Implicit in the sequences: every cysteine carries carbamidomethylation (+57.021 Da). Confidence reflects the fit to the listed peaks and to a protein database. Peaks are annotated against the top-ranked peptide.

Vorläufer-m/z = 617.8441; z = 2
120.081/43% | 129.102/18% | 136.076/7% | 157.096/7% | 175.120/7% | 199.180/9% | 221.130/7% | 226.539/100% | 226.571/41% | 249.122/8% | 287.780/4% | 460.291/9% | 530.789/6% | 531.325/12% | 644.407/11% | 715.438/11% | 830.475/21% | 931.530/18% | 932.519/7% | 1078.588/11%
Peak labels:
175.12 y1 +R
460.29 y4 +AIT
531.33 y5 +A
644.41 y6 +L
715.44 y7 +A
830.48 y8 +D
931.53 y9 +T
1078.59 y10 +F
157.10 b2 +GV
530.79 y10-H2O^2
129.10 a2
221.13 int FT-CO
249.12 int FT
120.08 Imm-F
Putative IDs:
1. GVFTDALAAITR | 0.99
Mods: none | Chemical formula: C55H91N15O17 | Matched intensity: 53% | Bond coverage: 8 of 11

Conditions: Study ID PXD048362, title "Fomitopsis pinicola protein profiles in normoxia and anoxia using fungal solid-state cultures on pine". Sample origin: Fomitopsis pinicola. The peptides result from digestion with trypsin. Instrument for these spectra: Orbitrap Exploris 480.